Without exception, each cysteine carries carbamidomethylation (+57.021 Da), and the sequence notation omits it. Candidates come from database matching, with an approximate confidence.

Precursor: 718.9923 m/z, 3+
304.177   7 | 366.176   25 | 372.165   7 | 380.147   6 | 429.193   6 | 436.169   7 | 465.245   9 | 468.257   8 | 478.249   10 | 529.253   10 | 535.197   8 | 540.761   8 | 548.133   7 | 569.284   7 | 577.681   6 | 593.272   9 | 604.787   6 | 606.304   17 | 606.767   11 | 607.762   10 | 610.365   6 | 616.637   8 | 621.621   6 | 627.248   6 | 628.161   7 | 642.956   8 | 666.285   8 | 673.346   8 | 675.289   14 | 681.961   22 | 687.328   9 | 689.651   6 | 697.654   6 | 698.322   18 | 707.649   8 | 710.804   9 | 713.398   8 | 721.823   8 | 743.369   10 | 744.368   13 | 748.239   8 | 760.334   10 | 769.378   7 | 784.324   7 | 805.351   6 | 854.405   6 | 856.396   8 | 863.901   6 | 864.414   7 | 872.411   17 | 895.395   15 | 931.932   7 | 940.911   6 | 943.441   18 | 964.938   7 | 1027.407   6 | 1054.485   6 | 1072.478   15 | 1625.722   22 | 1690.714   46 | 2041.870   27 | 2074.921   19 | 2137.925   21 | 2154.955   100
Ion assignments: {"y4": 478.249, "y5 +Q": 606.304, "y6 +H": 743.369, "y7 +E": 872.411, "y8 +A": 943.441, "y9 +E": 1072.478, "y15": 1690.714, "y16^2 +V": 895.395, "y17^3 +H": 642.956, "y18 +D": 2041.870, "b3 +IDH": 366.176, "b4 +V": 465.245, "b7 +DGM(ox)": 784.324, "b11^2": 606.767, "y7-H2O": 854.405, "y9-H2O": 1054.485, "prec-CH4SO^3": 697.654, "prec": 2154.955}
Ranked matches:
* IDHVDGM(ox)AVEEAEHQMATR, probability 99%
Error: +3.7 ppm
Share of listed intensity explained: 46%
Bond coverage: 11 of 18
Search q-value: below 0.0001
Source protein: Dehydrogenase with MaoC-like domain/dehydrogenase with MaoC-like domain (CCNA_03771, A0A0H3CE00)
Neutral mass: 2153.955 Da
Residues the ladder does not order: D5-M7, A8-E10, M16-R19

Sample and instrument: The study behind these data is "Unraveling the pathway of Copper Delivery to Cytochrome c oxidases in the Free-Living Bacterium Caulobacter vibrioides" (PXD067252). Organism: Caulobacter vibrioides NA1000. The sample: strain: NA1000; material: whole cells. The sample was digested using trypsin. Instrument: timsTOF Pro.